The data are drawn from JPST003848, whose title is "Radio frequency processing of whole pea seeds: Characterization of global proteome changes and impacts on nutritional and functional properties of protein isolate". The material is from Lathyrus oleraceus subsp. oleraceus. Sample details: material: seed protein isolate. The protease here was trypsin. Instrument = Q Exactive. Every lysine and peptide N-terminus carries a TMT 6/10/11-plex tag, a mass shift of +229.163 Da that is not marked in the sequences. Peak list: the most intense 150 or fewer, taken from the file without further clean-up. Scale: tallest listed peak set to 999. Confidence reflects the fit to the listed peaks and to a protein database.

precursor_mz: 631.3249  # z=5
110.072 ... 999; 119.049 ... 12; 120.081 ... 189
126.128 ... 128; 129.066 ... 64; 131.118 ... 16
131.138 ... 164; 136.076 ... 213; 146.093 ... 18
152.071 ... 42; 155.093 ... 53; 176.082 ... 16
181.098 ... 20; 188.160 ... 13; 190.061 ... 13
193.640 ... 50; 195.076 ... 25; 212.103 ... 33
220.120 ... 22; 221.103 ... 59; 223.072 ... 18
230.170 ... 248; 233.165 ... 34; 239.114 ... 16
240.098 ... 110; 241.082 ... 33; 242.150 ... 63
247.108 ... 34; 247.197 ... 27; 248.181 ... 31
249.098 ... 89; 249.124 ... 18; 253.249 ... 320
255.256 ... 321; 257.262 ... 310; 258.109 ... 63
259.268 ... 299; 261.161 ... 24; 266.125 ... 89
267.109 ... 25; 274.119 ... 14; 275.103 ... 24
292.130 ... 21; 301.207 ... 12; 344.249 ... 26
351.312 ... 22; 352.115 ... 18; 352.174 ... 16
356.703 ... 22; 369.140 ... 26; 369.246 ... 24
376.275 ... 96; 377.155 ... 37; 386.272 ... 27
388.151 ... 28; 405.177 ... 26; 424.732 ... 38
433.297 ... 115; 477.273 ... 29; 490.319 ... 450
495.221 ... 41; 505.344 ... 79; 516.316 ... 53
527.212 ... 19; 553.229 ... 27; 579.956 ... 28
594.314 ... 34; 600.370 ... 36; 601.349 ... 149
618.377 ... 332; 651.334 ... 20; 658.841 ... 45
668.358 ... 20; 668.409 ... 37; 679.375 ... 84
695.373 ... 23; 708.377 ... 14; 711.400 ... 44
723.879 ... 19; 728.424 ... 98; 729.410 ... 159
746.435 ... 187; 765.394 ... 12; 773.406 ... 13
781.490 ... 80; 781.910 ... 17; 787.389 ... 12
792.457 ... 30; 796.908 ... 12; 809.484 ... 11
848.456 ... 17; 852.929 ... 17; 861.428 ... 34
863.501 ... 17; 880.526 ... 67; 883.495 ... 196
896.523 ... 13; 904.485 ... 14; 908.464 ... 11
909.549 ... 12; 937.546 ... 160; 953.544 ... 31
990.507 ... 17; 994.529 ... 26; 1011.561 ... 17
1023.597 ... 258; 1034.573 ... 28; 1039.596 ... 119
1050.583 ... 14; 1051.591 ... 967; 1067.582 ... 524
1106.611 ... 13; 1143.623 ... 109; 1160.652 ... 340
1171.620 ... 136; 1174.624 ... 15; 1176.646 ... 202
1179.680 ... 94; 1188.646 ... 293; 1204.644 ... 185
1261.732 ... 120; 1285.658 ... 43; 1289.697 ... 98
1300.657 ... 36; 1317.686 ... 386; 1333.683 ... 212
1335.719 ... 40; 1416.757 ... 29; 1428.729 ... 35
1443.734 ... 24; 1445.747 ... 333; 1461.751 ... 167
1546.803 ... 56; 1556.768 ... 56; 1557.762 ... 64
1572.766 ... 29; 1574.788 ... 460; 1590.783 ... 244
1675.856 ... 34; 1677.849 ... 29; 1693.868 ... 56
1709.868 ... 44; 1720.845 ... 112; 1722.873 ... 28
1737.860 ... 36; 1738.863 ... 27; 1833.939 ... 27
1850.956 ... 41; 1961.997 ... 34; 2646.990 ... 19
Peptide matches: {"RFYLAGNH(+15.99)EQEFLQYQHQQGGK": "50%"}
Measured neutral mass: 3151.588 Da
Matched peaks: 110.072 = imm. H, 120.081 = imm. F, 126.128 = reporter ion, 129.066 = internal AG, 131.138 = reporter ion, 136.076 = imm. Y, 193.640 = b1++, 230.170 = intact tag, 233.165 = internal FL-CO, 240.098 = internal EQ-H2O, 242.150 = internal LQ, 258.109 = internal EQ, 261.161 = internal FL, 266.125 = internal QH, 292.130 = internal QY, 376.275 = y1, 386.272 = b1, 405.177 = internal QEF, 433.297 = y2, 490.319 = y3, 505.344 = a2, 516.316 = b2-NH3, 579.956 = b12+++, 594.314 = b8-NH3++, 600.370 = y4-H2O, 601.349 = y4-NH3, 618.377 = y4, 658.841 = b9-NH3++, 668.409 = a3, 679.375 = b3-NH3, 708.377 = y10++, 729.410 = y5-NH3, 746.435 = y5, 773.406 = y11-NH3++, 781.490 = a4, 781.910 = y11++, 787.389 = b11-NH3++, 792.457 = b4-NH3, 809.484 = b4, 863.501 = b5-NH3, 880.526 = b5, 883.495 = y6, 909.549 = a6, 937.546 = b6, 994.529 = y7-NH3, 1011.561 = y7, 1023.597 = a7, 1034.573 = b7-NH3, 1051.591 = b7, 1174.624 = y8, 1176.646 = a8, 1204.644 = b8, 1285.658 = y9-NH3, 1333.683 = b9, 1443.734 = b10-H2O, 1461.751 = b10, 1572.766 = b11-H2O, 1590.783 = b11, 1709.868 = a12, 1720.845 = b12-NH3, 1737.860 = b12, 1738.863 = b12 iso1, 1850.956 = b13